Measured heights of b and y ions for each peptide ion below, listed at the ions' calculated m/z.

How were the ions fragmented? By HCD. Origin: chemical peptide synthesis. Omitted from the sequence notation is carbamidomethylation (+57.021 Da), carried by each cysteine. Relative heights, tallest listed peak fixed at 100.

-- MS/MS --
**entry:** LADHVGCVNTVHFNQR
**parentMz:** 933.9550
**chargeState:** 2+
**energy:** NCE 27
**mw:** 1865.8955
m/z  Intensität  Zuordnung
175.119  12  y1
303.178  5  y2
417.220  17  y3
437.214  42  b4
536.283  66  b5
564.289  26  y4
593.304  14  b6
666.317  6  y11++
701.348  53  y5
715.852  7  y12++
753.335  12  b7
784.381  67  y13++
800.416  7  y6
852.403  19  b8
877.413  7  y15++
901.464  12  y7
966.446  8  b9
1015.507  27  y8
1067.494  6  b10
1114.575  17  y9
1166.562  15  b11
1274.606  12  y10
1303.621  9  b12
1331.627  100  y11
1430.696  28  y12

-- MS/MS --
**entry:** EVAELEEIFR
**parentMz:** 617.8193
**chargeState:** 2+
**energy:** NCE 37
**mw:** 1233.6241
m/z  Intensität  Zuordnung
175.119  48  y1
229.118  46  b2
300.155  14  b3
322.187  34  y2
429.198  5  b4
435.271  43  y3
564.314  63  y4
693.357  86  y5
806.441  98  y6
935.483  41  y7
1006.520  100  y8
1105.589  2  y9

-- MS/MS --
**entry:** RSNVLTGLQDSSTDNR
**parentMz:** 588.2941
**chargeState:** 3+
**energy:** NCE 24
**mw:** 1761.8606
m/z  Intensität  Zuordnung
175.119  2  y1
285.672  7  b5++
289.162  18  y2
296.638  1  y5++
336.195  9  b6++
340.154  3  y6++
358.183  2  b3
364.706  9  b7++
397.667  2  y7++
404.189  10  y3
421.248  19  b8++
457.252  29  b4
461.697  21  y8++
485.277  5  b9++
505.237  25  y4
518.239  5  y9++
542.791  9  b10++
546.749  2  y10++
570.336  40  b5
586.307  9  b11++
592.269  40  y5
597.273  5  y11++
653.815  2  y12++
671.383  35  b6
679.301  47  y6
728.405  100  b7
794.328  88  y7
841.489  50  b8
922.386  39  y8
969.548  7  b9
1035.470  2  y9
1084.575  3  b10
1092.492  5  y10
1193.539  4  y11

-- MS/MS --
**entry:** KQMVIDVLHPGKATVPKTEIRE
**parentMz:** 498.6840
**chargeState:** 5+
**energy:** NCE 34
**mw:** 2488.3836
m/z  Intensität  Zuordnung
148.060  44  y1
257.161  13  b2
304.162  4  y2
358.194  2  b6++
388.201  39  b3
417.246  25  y3
436.745  82  y7++
464.270  2  b8++
475.940  20  y13+++
486.280  8  y8++
487.270  97  b4
521.626  28  y14+++
536.803  5  y9++
546.288  13  y4
559.321  13  y15+++
572.322  5  y10++
581.326  4  b10++
592.344  25  y16+++
600.354  8  b5
630.686  60  y17+++
636.370  4  y11++
647.336  44  y5
664.880  11  y12++
668.381  15  y18+++
701.404  4  y19+++
713.407  100  y13++
715.381  17  b6
775.431  10  y6
781.936  14  y14++
814.449  4  b7
838.478  4  y15++
872.484  58  y7
1072.600  6  y9
1143.637  3  y10

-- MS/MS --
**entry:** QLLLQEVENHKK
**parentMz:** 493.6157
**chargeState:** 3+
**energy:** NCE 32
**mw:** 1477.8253
m/z  Intensität  Zuordnung
147.113  31  y1
242.150  50  b2
263.658  6  y4++
275.208  28  y2
328.180  9  y5++
355.234  23  b3
377.714  27  y6++
412.267  20  y3
442.235  17  y7++
468.318  8  b4
506.265  53  y8++
526.310  34  y4
562.807  100  y9++
596.377  3  b5
619.349  55  y10++
655.352  80  y5
666.867  9  b11++
675.891  9  y11++
725.419  3  b6
754.421  64  y6
883.463  81  y7
1011.522  23  y8
1124.606  6  y9

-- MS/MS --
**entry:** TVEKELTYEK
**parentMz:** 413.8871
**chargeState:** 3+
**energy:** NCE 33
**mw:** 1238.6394
m/z  Intensität  Zuordnung
147.113  54  y1
201.123  100  b2
276.155  26  y2
439.219  32  y3
520.269  3  y8++
540.266  45  y4
569.803  4  y9++
587.304  7  b5
653.350  26  y5
782.393  35  y6
1039.531  3  y8

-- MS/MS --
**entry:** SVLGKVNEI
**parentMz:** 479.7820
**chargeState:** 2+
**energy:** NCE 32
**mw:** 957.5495
m/z  Intensität  Zuordnung
132.102  19  y1
187.108  98  b2
261.145  4  y2
375.187  8  y3
386.732  5  y7++
474.256  6  y4
485.308  2  b5
584.377  4  b6
602.351  14  y5
659.372  67  y6
698.420  4  b7
772.456  100  y7
827.462  6  b8

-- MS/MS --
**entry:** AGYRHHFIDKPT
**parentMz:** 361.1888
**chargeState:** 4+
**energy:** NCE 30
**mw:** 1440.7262
m/z  Intensität  Zuordnung
120.066  14  y1
129.066  6  b2
217.118  100  y2
345.213  13  y3
360.700  12  y6++
361.678  22  b6++
429.229  15  y7++
435.212  4  b7++
438.563  4  y10+++
448.230  14  b4
457.570  44  y11+++
460.240  19  y4
549.267  9  b9++
573.324  14  y5
585.289  25  b5
720.393  7  y6
722.348  5  b6